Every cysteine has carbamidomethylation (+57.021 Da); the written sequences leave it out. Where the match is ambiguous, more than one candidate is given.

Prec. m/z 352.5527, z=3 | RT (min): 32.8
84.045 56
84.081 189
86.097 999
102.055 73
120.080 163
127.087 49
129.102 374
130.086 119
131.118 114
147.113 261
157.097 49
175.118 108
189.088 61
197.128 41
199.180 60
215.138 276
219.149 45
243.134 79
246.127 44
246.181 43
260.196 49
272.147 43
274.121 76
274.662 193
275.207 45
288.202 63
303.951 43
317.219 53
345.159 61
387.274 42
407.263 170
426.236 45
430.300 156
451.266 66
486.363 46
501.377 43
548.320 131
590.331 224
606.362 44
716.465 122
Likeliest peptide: LEPSQLLKK (0.99)
Calculated monoisotopic mass: 1054.6386 Da | Intensity explained: 58% | Cleavages seen: 5 of 8 | Protein match: Titin (Ttn, A2ASS6) | Residues: 5193-5201
Peak annotations: {"84.045": "imm(E-H2O)", "84.081": "imm(K-NH3)", "86.097": "imm(L/I)", "102.055": "imm(E)", "129.102": "y(1)-H2O", "130.086": "y(1)-NH3", "147.113": "y(1)", "215.138": "a(2)", "243.134": "b(2)", "275.207": "y(2)", "407.263": "y(7) 2+", "426.236": "int PSQL", "501.377": "y(4)", "716.465": "y(6)"}

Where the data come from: The sample originates from Mus musculus. The protein sample was treated with trypsin for digestion. Fragmentation was carried out by HCD, with Q Exactive HF as the instrument.